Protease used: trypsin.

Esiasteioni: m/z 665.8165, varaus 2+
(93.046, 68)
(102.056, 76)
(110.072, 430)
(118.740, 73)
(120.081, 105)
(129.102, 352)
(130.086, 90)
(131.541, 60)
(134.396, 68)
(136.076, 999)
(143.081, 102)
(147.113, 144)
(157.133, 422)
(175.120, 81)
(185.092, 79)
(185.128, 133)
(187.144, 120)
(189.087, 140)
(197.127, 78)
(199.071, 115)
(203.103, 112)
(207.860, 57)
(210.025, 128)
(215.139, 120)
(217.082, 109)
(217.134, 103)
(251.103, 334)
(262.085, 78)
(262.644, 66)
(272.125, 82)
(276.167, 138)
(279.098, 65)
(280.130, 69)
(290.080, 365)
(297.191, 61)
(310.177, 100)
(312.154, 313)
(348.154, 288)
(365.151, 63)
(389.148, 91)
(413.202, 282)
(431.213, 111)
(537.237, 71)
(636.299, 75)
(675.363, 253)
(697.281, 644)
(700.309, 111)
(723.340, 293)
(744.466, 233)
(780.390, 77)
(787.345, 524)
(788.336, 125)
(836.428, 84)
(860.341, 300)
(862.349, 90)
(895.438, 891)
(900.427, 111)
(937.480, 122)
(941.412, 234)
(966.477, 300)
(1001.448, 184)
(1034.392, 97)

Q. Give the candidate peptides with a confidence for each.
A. DTLTLSYNM(ox)TR - 99%

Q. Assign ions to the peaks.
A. imm(Y) 136.076, y1 175.120, a2 189.087, b2-H2O 199.071, b2 217.082, y2 276.167, b3-H2O 312.154, b4-H2O 413.202, b4 431.213, y5 700.309, y6-CH4SO 723.340, y6 787.345, y7-CH4SO 836.428, y7 900.427, y8-CH4SO 937.480

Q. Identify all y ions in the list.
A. y1, y2, y5, y6 and y7.